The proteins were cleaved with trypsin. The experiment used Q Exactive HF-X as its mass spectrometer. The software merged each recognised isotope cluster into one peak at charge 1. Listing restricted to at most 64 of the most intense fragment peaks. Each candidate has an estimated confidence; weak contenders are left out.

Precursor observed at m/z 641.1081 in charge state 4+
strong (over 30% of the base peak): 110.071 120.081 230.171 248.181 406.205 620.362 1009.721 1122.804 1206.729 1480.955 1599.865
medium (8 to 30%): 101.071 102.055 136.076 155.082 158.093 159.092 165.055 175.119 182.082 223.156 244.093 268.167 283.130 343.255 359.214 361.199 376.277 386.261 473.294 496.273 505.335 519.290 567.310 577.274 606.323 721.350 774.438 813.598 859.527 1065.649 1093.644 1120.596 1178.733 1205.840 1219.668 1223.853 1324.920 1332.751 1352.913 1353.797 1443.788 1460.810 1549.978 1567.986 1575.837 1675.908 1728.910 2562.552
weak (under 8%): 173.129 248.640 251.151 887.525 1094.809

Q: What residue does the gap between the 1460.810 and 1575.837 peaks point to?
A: With a residue mass of 115.027, aspartate (D) matches the gap of 115.027.

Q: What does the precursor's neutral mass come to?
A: (m/z − 1.00728) × 4 = 2560.403 Da.

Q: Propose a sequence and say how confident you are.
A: FK(+229.16)DPGLVDQLVK(+229.16)ADSEWR
Assignment confidence: 99%

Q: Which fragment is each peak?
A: 175.119 y1; 361.199 y2; 577.274 y4; 1120.596 y7; 1219.668 y8; 1332.751 y9; 1460.810 y10; 1575.837 y11; 505.335 b2; 620.362 b3; 359.214 b4++; 774.438 b5; 887.525 b6; 158.093 y1-NH3; 1443.788 y10-NH3; 859.527 a6; 268.167 internal PGL; 101.071 imm Q; 102.055 imm E; 120.081 imm F; 159.092 imm W; 230.171 intact tag

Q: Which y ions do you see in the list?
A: y1, y2, y4, y7, y8, y9, y10 and y11.

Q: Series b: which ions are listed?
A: b2, b3, b4, b5 and b6.

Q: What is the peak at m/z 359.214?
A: m/z: 359.214 | Ion: b4++ | Description: the first 4 residues (FKDP), charge 2+